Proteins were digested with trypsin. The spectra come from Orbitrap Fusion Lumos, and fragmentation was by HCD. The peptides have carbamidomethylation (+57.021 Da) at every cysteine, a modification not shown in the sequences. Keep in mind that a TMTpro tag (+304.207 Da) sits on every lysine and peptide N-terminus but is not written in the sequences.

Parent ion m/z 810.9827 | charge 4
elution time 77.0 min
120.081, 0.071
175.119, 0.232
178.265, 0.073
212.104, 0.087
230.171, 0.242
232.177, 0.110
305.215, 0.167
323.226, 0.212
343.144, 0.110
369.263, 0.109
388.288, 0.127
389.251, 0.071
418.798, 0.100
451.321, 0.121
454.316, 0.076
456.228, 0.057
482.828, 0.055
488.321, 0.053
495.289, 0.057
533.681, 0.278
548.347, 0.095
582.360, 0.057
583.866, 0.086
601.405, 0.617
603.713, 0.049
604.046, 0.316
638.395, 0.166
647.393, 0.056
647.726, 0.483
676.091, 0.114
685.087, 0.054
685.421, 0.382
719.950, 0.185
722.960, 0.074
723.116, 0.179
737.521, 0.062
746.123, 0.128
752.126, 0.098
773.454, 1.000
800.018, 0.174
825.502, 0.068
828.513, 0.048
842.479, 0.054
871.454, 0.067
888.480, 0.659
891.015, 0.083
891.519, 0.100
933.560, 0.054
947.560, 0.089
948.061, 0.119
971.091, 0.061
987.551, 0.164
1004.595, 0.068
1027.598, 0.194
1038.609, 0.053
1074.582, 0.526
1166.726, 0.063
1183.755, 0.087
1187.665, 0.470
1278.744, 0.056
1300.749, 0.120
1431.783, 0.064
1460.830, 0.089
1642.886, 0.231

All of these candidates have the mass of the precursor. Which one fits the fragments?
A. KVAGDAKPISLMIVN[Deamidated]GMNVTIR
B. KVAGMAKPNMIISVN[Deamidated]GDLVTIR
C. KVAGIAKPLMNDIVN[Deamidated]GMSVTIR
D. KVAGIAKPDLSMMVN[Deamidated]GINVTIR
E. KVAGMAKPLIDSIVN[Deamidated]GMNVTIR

Answer: B (KVAGMAKPNMIISVN[Deamidated]GDLVTIR). Matching b and y ions: 8 for A, 28 for B, 8 for C, 8 for D and 14 for E.

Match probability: 99%
Fragment matches: 175.12: y1+, 212.10: internal-PN, 305.22: intact tag, 343.14: internal-PNM, 369.26: b1++, 389.25: y3+, 418.80: b2++, 454.32: b3++, 456.23: internal-PNMI, 482.83: b4++, 488.32: y4+, 533.68: b7+++, 548.35: b5++, 583.87: b6++, 601.41: y5+, 604.05: b9+++, 647.73: b10+++, 685.42: b11+++, 723.12: b12+++, 737.52: b1+, 752.13: b13+++, 773.45: y7+, 800.02: b7++, 871.45: y8-NH3+, 888.48: y8+, 971.09: b10++, 987.55: y9+, 1074.58: y10+, 1166.73: b6+, 1187.67: y11+, 1300.75: y12+, 1431.78: y13+, 1642.89: y15+